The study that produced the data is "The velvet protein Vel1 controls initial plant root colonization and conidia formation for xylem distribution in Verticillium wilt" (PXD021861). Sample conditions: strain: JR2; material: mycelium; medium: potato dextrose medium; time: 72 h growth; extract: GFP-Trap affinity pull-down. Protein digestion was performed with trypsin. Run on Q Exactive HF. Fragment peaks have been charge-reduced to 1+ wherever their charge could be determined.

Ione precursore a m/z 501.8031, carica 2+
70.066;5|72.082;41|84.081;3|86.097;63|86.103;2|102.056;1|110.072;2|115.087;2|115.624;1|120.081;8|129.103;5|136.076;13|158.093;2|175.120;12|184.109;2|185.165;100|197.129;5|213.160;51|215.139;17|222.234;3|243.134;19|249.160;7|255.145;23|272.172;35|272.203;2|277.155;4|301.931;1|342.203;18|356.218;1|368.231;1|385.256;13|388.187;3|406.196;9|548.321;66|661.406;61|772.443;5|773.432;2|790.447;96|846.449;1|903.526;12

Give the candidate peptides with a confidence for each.
VLEIYIPR 99%

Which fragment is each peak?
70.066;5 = immonium P|72.082;41 = immonium V|84.081;3 = ?|86.097;63 = immonium L/I|86.103;2 = ?|102.056;1 = immonium E|110.072;2 = ?|115.087;2 = ?|115.624;1 = ?|120.081;8 = ?|129.103;5 = ?|136.076;13 = immonium Y|158.093;2 = y(1)-NH3|175.120;12 = y(1)|184.109;2 = ?|185.165;100 = a(2)|197.129;5 = ?|213.160;51 = b(2)|215.139;17 = internal LE-CO|222.234;3 = ?|243.134;19 = internal LE|249.160;7 = internal IY-CO|255.145;23 = y(2)-NH3|272.172;35 = y(2)|272.203;2 = ?|277.155;4 = internal IY|301.931;1 = ?|342.203;18 = b(3)|356.218;1 = internal LEI|368.231;1 = y(3)-NH3|385.256;13 = y(3)|388.187;3 = internal EIY-H2O|406.196;9 = internal EIY|548.321;66 = y(4)|661.406;61 = y(5)|772.443;5 = y(6)-H2O|773.432;2 = ?|790.447;96 = y(6)|846.449;1 = ?|903.526;12 = y(7)

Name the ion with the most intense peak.
The ion observed at m/z 185.165 is a(2). It represents the first 2 residues (VL), charge 1+, minus CO.

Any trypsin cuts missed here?
None.